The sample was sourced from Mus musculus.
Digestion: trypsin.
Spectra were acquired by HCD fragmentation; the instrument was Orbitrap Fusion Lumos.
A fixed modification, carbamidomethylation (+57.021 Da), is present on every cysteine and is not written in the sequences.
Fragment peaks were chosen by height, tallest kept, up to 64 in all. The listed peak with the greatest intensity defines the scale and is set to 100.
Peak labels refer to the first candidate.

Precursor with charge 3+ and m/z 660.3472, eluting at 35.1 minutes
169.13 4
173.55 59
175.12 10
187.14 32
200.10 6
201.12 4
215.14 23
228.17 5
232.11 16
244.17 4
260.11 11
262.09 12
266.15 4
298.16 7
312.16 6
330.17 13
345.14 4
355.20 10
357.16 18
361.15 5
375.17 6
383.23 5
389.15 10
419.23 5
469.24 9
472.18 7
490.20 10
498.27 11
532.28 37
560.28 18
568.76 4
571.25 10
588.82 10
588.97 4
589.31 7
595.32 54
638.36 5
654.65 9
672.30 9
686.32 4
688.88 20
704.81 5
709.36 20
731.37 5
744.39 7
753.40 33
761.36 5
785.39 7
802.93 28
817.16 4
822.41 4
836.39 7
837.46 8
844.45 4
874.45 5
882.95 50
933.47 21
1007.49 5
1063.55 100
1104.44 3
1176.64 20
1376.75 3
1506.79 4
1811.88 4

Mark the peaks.
175.12 -> y1 +R, 498.27 -> y4 +PPE, 595.32 -> y5 +P, 298.16 -> y5++, 709.36 -> y6 +N, 837.46 -> y7 +K, 419.23 -> y7++, 1063.55 -> y9 +PE, 532.28 -> y9++, 1176.64 -> y10 +I, 588.82 -> y10++, 638.36 -> y11++ +V, 1376.75 -> y12 +T, 688.88 -> y12++, 753.40 -> y13++ +E, 802.93 -> y14++ +V, 882.95 -> y15++ +C, 588.97 -> y15+++, 933.47 -> y16++ +T, 215.14 -> b2 +IT, 375.17 -> b3 +C, 744.39 -> y13-H2O++, 357.16 -> b3-H2O, 686.32 -> b6-H2O, 785.39 -> b7-H2O, 187.14 -> a2, 201.12 -> int(TV), 232.11 -> int(CV-CO), 260.11 -> int(CV), 262.09 -> int(TC), 312.16 -> int(VET-H2O), 330.17 -> int(VET), 355.20 -> int(PEK), 361.15 -> int(TCV), 389.15 -> int(CVE), 469.24 -> int(PEKN), 490.20 -> int(TCVE)

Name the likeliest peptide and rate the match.
ITCVETVIPEKNPPPER (99%)